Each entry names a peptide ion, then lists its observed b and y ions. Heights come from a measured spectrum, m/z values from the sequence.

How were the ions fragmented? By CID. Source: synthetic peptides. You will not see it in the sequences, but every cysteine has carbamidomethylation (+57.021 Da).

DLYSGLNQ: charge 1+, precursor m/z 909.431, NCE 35
261.12 2 y(2)
374.20 4 y(3)
392.18 2 b(3)
431.22 13 y(4)
479.21 5 b(4)
518.26 65 y(5)
536.24 9 b(5)
649.32 100 b(6)
681.32 50 y(6)
763.36 57 b(7)
794.40 4 y(7)

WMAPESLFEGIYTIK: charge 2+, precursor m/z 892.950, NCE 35
318.13 14 b(2)
361.24 6 y(3)
389.16 29 b(3)
485.77 5 y(8)^2
486.22 3 b(4)
524.31 14 y(4)
542.31 3 y(9)^2
585.82 3 y(10)^2
615.26 3 b(5)
637.39 4 y(5)
650.35 10 y(11)^2
694.41 19 y(6)
698.87 49 y(12)^2
702.29 7 b(6)
734.39 46 y(13)^2
799.91 8 y(14)^2
815.38 15 b(7)
823.46 24 y(7)
962.44 8 b(8)
970.52 38 y(8)
1083.61 12 y(9)
1091.49 5 b(9)
1148.51 1 b(10)
1170.64 11 y(10)
1261.59 10 b(11)
1299.68 3 y(11)
1396.74 100 y(12)
1424.66 5 b(12)
1467.77 37 y(13)
1525.70 6 b(13)
1638.79 5 b(14)

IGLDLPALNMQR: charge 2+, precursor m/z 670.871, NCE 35
284.20 2 b(3)
303.18 2 y(2)
399.22 21 b(4)
415.22 3 y(7)^2
434.22 3 y(3)
471.76 3 y(8)^2
512.31 24 b(5)
548.26 10 y(4)
585.82 6 y(10)^2
609.36 1 b(6)
614.33 4 y(11)^2
661.35 16 y(5)
680.40 1 b(7)
732.38 3 y(6)
793.48 4 b(8)
829.43 100 y(7)
907.52 1 b(9)
942.52 11 y(8)
1057.55 7 y(9)
1166.62 1 b(11)

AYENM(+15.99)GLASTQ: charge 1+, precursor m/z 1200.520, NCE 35
406.19 1 y(4)
519.28 1 y(5)
576.30 8 y(6)
625.23 7 b(5)
682.25 4 b(6)
723.33 9 y(7)
795.33 38 b(7)
837.38 26 y(8)
866.37 100 b(8)
953.40 39 b(9)
966.42 21 y(9)
1054.45 47 b(10)
1129.48 4 y(10)

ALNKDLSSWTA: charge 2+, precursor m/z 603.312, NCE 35
185.13 1 b(2)
191.10 5 y(2)
299.17 2 b(3)
377.18 5 y(3)
427.27 3 b(4)
464.21 4 y(4)
508.26 5 b(9)^2
511.25 5 y(9)^2
542.29 5 b(5)
551.25 17 y(5)
558.79 100 b(10)^2
567.79 7 y(10)^2
655.38 19 b(6)
742.41 12 b(7)
779.36 2 y(7)
829.44 6 b(8)
907.45 1 y(8)
1015.52 15 b(9)
1021.49 5 y(9)

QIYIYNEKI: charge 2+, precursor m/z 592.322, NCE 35
242.15 9 b(2)
260.20 6 y(2)
389.24 11 y(3)
390.22 9 y(6)^2
405.21 5 b(3)
471.75 27 y(7)^2
503.28 32 y(4)
518.30 20 b(4)
526.77 44 b(8)^2
528.29 20 y(8)^2
666.35 100 y(5)
681.36 4 b(5)
779.43 28 y(6)
924.45 11 b(7)
942.49 39 y(7)
1052.54 8 b(8)
1055.58 1 y(8)

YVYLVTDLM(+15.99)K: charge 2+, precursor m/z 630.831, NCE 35
263.14 27 b(2)
294.15 2 y(2)
407.23 5 y(3)
426.20 28 b(3)
499.76 23 y(8)^2
522.26 25 y(4)
539.29 37 b(4)
623.31 55 y(5)
638.35 8 b(5)
722.38 68 y(6)
739.40 13 b(6)
835.46 34 y(7)
854.43 3 b(7)
967.51 2 b(8)
998.52 100 y(8)
1097.59 1 y(9)
1114.55 6 b(9)

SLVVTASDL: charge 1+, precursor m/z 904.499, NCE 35
334.16 3 y(3)
399.26 33 b(4)
405.20 3 y(4)
500.31 18 b(5)
506.25 30 y(5)
571.34 58 b(6)
605.31 27 y(6)
658.38 52 b(7)
704.38 15 y(7)
773.40 100 b(8)
817.47 9 y(8)

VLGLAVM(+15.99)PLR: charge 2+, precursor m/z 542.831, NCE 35
175.12 10 y(1)
213.16 26 b(2)
270.18 19 b(3)
288.20 13 y(2)
351.70 6 y(6)^2
383.27 29 b(4)
385.26 100 y(3)
408.24 10 y(7)^2
436.75 19 y(8)^2
454.30 55 b(5)
493.30 23 y(9)^2
532.29 39 y(4)
553.37 16 b(6)
631.36 74 y(5)
700.41 52 b(7)
702.40 94 y(6)
797.46 13 b(8)
815.48 6 y(7)
872.50 90 y(8)
910.54 23 b(9)

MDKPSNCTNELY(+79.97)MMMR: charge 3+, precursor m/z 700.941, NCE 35
219.10 6 y(3)^2
247.07 7 b(2)
280.13 1 b(5)^2
284.62 2 y(4)^2
306.16 20 y(2)
337.15 2 b(6)^2
375.17 20 b(3)
406.14 6 y(5)^2
417.17 4 b(7)^2
437.20 27 y(3)
462.68 48 y(6)^2
467.69 24 b(8)^2
472.22 8 b(4)
524.71 6 b(9)^2
527.20 10 y(7)^2
559.25 13 b(5)
568.24 61 y(4)
584.22 26 y(8)^2
589.23 42 b(10)^2
634.75 38 y(9)^2
645.78 26 b(11)^2
673.30 87 b(6)
714.76 7 y(10)^2
767.29 19 b(12)^2
771.78 11 y(11)^2
811.27 100 y(5)
815.30 11 y(12)^2
832.81 3 b(13)^2
833.33 26 b(7)
863.83 65 y(13)^2
898.33 7 b(14)^2
924.35 46 y(6)
927.87 22 y(14)^2
934.38 15 b(8)
963.85 3 b(15)^2
985.39 19 y(15)^2
1048.42 11 b(9)
1053.40 11 y(7)
1167.44 24 y(8)
1177.46 8 b(10)
1290.55 1 b(11)

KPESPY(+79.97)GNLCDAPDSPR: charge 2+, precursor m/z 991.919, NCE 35
355.20 5 b(3)
359.20 39 y(3)
442.23 9 b(4)
459.19 7 y(8)^2
474.23 3 y(4)
515.73 3 y(9)^2
533.73 2 b(9)^2
539.28 8 b(5)
571.28 30 y(5)
572.76 2 y(10)^2
601.27 3 y(11)^2
613.75 4 b(10)^2
642.32 100 y(6)
671.26 21 b(11)^2
706.78 4 b(12)^2
755.31 1 b(13)^2
757.35 14 y(7)
771.31 23 y(13)^2
782.31 7 b(6)
814.82 28 y(14)^2
839.33 91 b(7)
856.34 5 b(15)^2
879.35 19 y(15)^2
904.86 57 b(16)^2
917.38 28 y(8)
927.87 47 y(16)^2
953.38 4 b(8)
1030.46 2 y(9)
1066.46 4 b(9)
1144.51 4 y(10)
1201.53 5 y(11)
1226.49 6 b(10)
1341.52 60 b(11)
1412.56 14 b(12)
1444.56 3 y(12)
1509.61 1 b(13)
1541.61 25 y(13)
1624.63 20 b(14)
1628.64 76 y(14)
1711.67 13 b(15)
1757.68 5 y(15)

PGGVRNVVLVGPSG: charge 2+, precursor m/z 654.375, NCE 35
260.12 14 y(3)
317.15 31 y(4)
340.70 2 b(7)^2
390.23 1 b(8)^2
416.21 14 y(5)
446.77 8 b(9)^2
496.31 5 b(10)^2
524.82 4 b(11)^2
529.30 16 y(6)
573.34 2 b(12)^2
616.86 12 b(13)^2
628.37 3 y(7)
680.38 4 b(7)
779.45 23 b(8)
892.54 36 b(9)
991.60 100 b(10)
997.58 1 y(10)
1048.63 26 b(11)

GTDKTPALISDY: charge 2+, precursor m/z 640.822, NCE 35
182.08 4 y(1)
297.11 9 y(2)
384.14 45 y(3)
392.71 1 b(8)^2
402.20 6 b(4)
449.26 17 b(9)^2
492.77 4 b(10)^2
497.22 24 y(4)
503.25 10 b(5)
504.27 2 y(9)^2
550.29 20 b(11)^2
561.79 2 y(10)^2
600.30 1 b(6)
610.31 8 y(5)
612.31 2 y(11)^2
671.34 7 b(7)
778.40 14 y(7)
784.42 39 b(8)
879.45 13 y(8)
897.50 100 b(9)
984.54 10 b(10)
1099.56 7 b(11)
1122.57 2 y(10)

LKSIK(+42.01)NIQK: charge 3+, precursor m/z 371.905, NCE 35
147.11 20 y(1)
194.63 2 y(3)^2
242.19 14 b(2)
251.65 3 y(4)^2
275.17 18 y(2)
306.71 81 b(5)^2
329.22 2 b(3)
336.71 25 y(5)^2
363.73 13 b(6)^2
388.26 22 y(3)
393.25 3 y(6)^2
420.27 16 b(7)^2
436.76 26 y(7)^2
442.30 9 b(4)
484.30 23 b(8)^2
500.81 98 y(8)^2
502.30 100 y(4)
612.41 10 b(5)
672.40 7 y(5)
726.45 13 b(6)
839.53 6 b(7)